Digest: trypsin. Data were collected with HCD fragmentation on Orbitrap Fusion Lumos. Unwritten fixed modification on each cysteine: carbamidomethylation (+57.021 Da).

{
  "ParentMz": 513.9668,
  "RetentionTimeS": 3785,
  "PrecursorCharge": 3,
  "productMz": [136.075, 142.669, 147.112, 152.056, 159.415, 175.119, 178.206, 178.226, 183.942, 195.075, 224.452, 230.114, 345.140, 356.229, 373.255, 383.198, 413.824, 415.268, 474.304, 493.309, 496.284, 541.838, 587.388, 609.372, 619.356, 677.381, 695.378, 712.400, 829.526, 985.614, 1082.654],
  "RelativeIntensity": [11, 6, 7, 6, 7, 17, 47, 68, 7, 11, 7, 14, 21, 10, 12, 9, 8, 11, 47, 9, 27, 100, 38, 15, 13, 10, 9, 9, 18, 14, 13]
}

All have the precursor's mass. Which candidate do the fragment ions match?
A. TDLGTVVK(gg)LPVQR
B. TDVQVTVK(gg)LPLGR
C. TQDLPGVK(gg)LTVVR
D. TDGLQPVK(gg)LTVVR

C
For the b and y ions, the match counts are 2 for A, 1 for B, 11 for C and 6 for D.

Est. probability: 99%
Fragment matches: y1 at 175.119; b2 at 230.114; b3 at 345.140; y3-NH3 at 356.229; y3 at 373.255; y6 2+ at 415.268; y4 at 474.304; y8 2+ at 493.309; int PGVK(gg) at 496.284; y9 2+ at 541.838; y5 at 587.388; int PGVK(gg)L at 609.372; y6 at 829.526; y8 at 985.614